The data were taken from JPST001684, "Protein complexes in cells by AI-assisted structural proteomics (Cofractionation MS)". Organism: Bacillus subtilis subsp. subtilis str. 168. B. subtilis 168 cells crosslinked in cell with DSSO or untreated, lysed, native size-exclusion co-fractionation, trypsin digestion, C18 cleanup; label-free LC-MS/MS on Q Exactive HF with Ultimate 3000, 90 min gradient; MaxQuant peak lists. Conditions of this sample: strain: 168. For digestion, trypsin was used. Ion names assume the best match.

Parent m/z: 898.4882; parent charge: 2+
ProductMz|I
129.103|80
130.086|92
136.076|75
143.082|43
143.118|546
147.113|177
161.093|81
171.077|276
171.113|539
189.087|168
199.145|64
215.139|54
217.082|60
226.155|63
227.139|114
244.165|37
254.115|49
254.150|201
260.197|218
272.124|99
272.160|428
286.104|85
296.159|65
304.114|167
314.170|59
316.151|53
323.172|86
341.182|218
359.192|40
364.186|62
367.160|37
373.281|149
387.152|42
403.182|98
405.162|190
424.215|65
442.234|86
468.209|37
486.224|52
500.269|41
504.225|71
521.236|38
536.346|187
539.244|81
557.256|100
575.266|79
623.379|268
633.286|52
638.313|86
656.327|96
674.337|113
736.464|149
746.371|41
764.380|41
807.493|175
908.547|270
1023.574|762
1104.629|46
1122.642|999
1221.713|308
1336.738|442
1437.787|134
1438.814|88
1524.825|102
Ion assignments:
129.103: y1-H2O+
130.086: y1-NH3+
136.076: Imm-Y
143.118: a2+
147.113: y1+
161.093: internal-TS-CO
171.077: internal-TS-H2O
171.113: b2+
189.087: internal-TS
199.145: internal-VV
215.139: internal-LT
217.082: internal-TD
244.165: a3+
254.150: b3-H2O+
260.197: y2+
272.160: b3+
286.104: internal-STD-H2O
304.114: internal-STD
314.170: internal-DVV
316.151: internal-TDV
341.182: b4-H2O+
359.192: b4+
364.186: internal-LSY
373.281: y3+
403.182: internal-STDV
405.162: internal-TSTD
442.234: b5-H2O+
536.346: y4+
557.256: b6-H2O+
575.266: b6+
623.379: y5+
656.327: b7-H2O+
674.337: b7+
736.464: y6+
807.493: y7+
908.547: y8+
1023.574: y9+
1104.629: y10-H2O+
1122.642: y10+
1221.713: y11+
1336.738: y12+
1437.787: y13+
1524.825: y14+
Rank 1: GLTSTDVVDTALSYLLK
Match confidence: very strong, 99%
Competing matches: -
PTMs: none
Formula: C80H134N18O28
Calculated monoisotopic mass: 1794.9615 Da
Precursor error: +0.2 ppm
Matched intensity: 87%
Backbone bonds with an ion: 15 of 16
Residues whose order the peaks leave open: G1-L2